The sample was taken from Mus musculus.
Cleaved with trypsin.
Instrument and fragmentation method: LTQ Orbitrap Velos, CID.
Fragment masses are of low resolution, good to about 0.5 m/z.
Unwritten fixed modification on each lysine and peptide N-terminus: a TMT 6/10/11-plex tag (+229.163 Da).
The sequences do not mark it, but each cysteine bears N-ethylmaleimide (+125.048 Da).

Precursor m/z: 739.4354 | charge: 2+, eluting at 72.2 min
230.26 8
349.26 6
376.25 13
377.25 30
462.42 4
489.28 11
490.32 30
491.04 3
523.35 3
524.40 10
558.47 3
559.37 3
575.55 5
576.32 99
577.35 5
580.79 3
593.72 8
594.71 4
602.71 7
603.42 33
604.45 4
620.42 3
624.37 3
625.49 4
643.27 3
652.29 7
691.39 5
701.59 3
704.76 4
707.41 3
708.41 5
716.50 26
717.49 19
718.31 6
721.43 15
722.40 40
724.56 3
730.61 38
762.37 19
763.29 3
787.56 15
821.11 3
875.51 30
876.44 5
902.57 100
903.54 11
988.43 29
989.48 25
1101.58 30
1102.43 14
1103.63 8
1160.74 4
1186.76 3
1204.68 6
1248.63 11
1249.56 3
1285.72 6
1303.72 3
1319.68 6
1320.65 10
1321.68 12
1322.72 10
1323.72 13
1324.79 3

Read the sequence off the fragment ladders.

Precursor m/z 739.4354, charge 2+, neutral mass 1476.856 Da.

The y ions, taken from the C-terminus, build up from water plus a proton (19.018):
y(n) 489.28: +470.26 = a gap that could be K(+229.16) + L/I
y(n) 576.32: +87.04 = S
y(n) 691.39: +115.07 = D
y(n) 762.37: +70.98 = A
y(n) 875.51: +113.14 = L/I
y(n) 988.43: +112.92 = L/I
y(n) 1101.58: +113.15 = L/I
Intact peptide (MH+) less the final y ion: 376.28 = F with the terminal +229.16

b series, N-terminal residue first, counted from a proton (1.007):
b1 377.25: +376.24 = F with the terminal +229.16
b2 490.32: +113.07 = L/I
b3 603.42: +113.10 = L/I
b4 716.50: +113.08 = L/I
b5 787.56: +71.06 = A
b6 902.57: +115.01 = D
b8 1103.63: +201.06 = a gap that could be N + S
b9 1204.68: +101.05 = T
b10 1303.72: +99.04 = V
Taking water and the last b ion from MH+ leaves 156.13 = R

Between the cleavages of b 1103.63 and y 489.28, by the precursor mass: 114.04 = N

The sequence assigned to this spectrum is FLLLADSNTVR, and its computed mass is 1476.850 Da. Telling L from I takes more than these masses.

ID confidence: 0.99
Identified fragments: 489.28 y_4, 576.32 y_5, 691.39 y_6, 762.37 y_7, 875.51 y_8, 988.43 y_9, 1101.58 y_10, 377.25 b_1, 490.32 b_2, 603.42 b_3, 716.50 b_4, 787.56 b_5, 902.57 b_6, 1103.63 b_8, 1204.68 b_9, 1303.72 b_10, 559.37 y_5-NH3, 1186.76 b_9-H2O, 1285.72 b_10-H2O, 349.26 a_1, 462.42 a_2, 575.55 a_3, 730.61 parent-H2O 2+, 577.35 y_5 M+1, 604.45 b_3 M+1, 763.29 y_7 M+1, 876.44 y_8 M+1, 903.54 b_6 M+1, 1102.43 y_10 M+1